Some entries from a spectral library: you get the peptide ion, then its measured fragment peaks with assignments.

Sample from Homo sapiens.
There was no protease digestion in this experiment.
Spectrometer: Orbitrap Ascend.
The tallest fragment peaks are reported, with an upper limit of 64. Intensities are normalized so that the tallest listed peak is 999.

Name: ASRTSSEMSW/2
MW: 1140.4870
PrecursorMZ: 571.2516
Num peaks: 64
110.071 33
120.081 42
129.102 88
130.065 40
132.081 16
136.076 71
146.060 52
159.092 168 imm(W)
165.055 25
166.087 15
175.087 24
182.081 52
188.071 888
189.086 14 int. TS
205.097 355 y1
213.124 23
217.083 14 int. SE
219.080 23 int. MS
221.092 46
246.124 50
269.113 14
274.118 57 y2-H2O
292.130 528 y2
293.115 14
315.178 32 b3
326.172 13
358.196 14
405.159 16 y3-H2O
455.207 14
460.201 14 b9-H2O(2+)
469.207 39 b9(2+)
486.790 20
488.273 19
503.258 22 b5
513.248 13
590.289 37 b6
691.340 82 a7
701.323 24 b7-H2O
719.333 762 b7
774.375 40
788.353 15
806.367 36
819.441 17
822.378 180 a8
832.364 31 b8-H2O
849.475 16
850.374 890 b8
862.381 87
891.398 27
893.409 26
894.451 21
907.396 39
909.411 276 a9
919.396 289 b9-H2O
937.405 999 b9
956.398 14
959.475 20
1009.513 27
1105.471 86
1123.476 114
1123.587 37
1140.634 280
1142.546 41
1153.650 37
Match confidence: 0.99